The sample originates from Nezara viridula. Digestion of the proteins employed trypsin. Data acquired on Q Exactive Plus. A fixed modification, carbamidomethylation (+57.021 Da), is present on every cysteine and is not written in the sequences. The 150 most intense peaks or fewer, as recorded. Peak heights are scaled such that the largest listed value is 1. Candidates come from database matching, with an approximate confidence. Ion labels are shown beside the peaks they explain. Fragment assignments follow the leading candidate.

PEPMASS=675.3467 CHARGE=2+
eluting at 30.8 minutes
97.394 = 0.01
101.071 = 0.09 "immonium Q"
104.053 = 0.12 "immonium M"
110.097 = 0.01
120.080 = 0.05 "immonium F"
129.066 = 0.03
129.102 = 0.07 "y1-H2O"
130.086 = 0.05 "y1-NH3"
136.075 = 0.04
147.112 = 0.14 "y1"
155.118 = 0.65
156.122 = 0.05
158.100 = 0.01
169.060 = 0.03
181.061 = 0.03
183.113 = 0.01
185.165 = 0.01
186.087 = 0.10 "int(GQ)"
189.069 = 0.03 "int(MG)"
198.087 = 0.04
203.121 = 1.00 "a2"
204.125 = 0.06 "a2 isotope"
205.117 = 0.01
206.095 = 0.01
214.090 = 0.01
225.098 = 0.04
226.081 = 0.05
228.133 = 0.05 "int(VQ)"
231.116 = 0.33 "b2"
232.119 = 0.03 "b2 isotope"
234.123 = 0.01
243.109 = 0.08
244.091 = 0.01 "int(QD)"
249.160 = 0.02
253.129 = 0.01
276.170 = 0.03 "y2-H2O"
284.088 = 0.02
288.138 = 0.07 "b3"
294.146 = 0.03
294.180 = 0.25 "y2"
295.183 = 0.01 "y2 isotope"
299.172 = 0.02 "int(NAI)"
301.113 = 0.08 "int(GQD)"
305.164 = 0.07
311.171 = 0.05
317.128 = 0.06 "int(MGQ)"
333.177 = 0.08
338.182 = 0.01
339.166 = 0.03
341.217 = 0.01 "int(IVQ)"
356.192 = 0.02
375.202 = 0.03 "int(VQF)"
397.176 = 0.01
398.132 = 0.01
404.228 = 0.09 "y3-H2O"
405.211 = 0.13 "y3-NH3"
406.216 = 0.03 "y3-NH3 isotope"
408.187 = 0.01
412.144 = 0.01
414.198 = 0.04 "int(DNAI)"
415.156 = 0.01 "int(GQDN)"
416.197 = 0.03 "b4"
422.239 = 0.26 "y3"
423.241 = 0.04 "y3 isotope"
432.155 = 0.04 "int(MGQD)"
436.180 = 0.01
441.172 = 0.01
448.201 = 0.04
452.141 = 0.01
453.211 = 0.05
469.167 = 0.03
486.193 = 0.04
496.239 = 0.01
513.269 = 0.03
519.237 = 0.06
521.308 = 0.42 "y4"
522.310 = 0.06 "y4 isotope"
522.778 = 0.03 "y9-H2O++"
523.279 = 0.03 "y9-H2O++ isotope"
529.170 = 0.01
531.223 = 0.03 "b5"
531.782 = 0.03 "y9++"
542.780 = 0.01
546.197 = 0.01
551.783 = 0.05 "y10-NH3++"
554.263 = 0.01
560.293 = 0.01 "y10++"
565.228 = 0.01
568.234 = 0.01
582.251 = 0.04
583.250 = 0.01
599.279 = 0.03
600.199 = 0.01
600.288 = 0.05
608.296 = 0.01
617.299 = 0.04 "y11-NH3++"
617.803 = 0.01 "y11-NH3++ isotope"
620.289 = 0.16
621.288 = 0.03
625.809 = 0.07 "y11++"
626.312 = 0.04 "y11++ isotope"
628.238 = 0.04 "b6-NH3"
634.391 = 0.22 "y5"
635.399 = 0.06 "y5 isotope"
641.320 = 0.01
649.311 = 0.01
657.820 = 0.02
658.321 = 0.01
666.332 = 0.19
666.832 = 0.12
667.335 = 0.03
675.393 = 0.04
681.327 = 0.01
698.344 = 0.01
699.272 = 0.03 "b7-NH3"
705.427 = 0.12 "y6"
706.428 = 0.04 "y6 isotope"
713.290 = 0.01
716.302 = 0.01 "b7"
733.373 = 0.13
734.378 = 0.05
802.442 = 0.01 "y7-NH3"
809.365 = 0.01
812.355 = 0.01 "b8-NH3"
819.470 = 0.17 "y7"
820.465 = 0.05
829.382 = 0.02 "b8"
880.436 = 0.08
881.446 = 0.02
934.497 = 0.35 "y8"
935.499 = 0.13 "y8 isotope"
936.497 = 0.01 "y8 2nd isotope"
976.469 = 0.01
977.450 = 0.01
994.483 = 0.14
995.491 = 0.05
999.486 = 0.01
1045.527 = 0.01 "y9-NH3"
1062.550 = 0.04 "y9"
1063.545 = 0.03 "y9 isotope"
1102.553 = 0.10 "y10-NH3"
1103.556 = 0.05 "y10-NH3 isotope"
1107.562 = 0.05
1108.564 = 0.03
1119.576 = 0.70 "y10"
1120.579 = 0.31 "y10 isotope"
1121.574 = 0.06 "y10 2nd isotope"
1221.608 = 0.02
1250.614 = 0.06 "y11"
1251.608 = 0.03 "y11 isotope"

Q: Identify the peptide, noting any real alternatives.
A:
1. VMGQDNAIVQFK: 99%